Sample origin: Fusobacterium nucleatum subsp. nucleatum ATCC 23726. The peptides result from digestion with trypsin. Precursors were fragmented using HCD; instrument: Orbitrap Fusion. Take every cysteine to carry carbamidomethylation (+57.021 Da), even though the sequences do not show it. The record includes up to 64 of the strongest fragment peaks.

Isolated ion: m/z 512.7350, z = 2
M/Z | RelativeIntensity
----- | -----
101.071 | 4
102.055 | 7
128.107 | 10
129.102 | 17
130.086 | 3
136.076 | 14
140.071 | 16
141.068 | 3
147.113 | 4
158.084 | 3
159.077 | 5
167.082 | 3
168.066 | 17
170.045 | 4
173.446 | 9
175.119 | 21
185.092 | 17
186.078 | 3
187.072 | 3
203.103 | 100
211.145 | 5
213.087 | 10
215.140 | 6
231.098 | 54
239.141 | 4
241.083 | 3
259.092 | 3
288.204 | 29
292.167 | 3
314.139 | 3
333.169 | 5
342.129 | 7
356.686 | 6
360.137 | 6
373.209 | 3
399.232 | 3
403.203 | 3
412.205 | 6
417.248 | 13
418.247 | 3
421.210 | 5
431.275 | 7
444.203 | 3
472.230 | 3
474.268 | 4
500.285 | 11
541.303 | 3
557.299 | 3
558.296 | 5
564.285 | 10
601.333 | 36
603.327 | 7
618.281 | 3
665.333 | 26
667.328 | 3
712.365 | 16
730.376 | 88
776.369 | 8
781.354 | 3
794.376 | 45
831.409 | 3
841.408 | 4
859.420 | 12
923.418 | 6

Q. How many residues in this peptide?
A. A total of 8 residues.

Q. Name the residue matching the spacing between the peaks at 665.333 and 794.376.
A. Measured gap 129.043 versus residue mass 129.043: a match to glutamate (E).

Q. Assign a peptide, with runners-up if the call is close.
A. TEETM(ox)EIR
Confidence: firm
Also possible: -

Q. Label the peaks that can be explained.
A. imm E = 102.055; y1 = 175.119; a2 = 203.103; b2-H2O = 213.087; b2 = 231.098; internal EE-H2O = 241.083; internal EE = 259.092; y2 = 288.204; y5²⁺ = 333.169; b3-H2O = 342.129; b3 = 360.137; y3-H2O = 399.232; y3 = 417.248; y4-CH4SO = 500.285; y4 = 564.285; y5-CH4SO = 601.333; y5 = 665.333; y6-CH4SO = 730.376; y6-H2O = 776.369; y6 = 794.376; y7-CH4SO = 859.420; y7 = 923.418